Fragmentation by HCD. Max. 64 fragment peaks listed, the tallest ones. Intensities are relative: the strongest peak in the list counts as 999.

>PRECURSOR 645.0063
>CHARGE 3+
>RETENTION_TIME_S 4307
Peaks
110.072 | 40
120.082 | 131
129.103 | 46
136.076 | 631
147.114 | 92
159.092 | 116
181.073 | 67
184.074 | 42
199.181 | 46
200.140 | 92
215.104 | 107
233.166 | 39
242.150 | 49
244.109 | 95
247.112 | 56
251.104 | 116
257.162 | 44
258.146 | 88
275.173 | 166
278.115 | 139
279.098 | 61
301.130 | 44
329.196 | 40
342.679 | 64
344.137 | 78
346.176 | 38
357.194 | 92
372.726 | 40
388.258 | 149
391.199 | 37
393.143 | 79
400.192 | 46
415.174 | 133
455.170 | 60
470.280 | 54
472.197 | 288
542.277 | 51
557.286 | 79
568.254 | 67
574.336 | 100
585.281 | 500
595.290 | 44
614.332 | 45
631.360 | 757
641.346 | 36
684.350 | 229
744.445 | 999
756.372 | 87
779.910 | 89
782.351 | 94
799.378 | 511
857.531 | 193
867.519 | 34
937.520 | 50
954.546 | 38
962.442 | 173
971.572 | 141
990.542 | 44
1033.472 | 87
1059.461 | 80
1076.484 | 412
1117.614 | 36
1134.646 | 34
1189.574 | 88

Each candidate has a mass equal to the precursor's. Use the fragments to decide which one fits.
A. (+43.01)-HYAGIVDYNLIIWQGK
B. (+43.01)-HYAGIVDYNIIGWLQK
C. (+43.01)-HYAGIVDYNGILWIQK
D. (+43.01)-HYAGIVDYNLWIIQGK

B fits best. Count of matched b and y ions: 20 for A, 23 for B, 18 for C and 19 for D.

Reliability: 99%
Fragment annotation: immonium H at 110.072; y1-H2O+ at 129.103; immonium Y at 136.076; y1+ at 147.114; immonium W at 159.092; b1+ at 181.073; internal-VD at 215.104; internal-LQ at 242.150; internal-GW at 244.109; internal-DY-CO at 251.104; y2-H2O+ at 257.162; y2-NH3+ at 258.146; y2+ at 275.173; internal-YN at 278.115; internal-DY at 279.098; b6++ at 342.679; b2+ at 344.137; internal-IGW at 357.194; y6++ at 372.726; y3+ at 388.258; internal-YNI at 391.199; internal-DYN at 393.143; b7++ at 400.192; b3+ at 415.174; internal-IIGW at 470.280; b4+ at 472.197; a5+ at 557.286; y4+ at 574.336; b5+ at 585.281; b10++ at 595.290; y5-NH3+ at 614.332; y5+ at 631.360; b6+ at 684.350; y6+ at 744.445; b7+ at 799.378; y7+ at 857.531; y8-NH3+ at 954.546; b8+ at 962.442; y8+ at 971.572; b9-NH3+ at 1059.461; b9+ at 1076.484; y9-NH3+ at 1117.614; y9+ at 1134.646; b10+ at 1189.574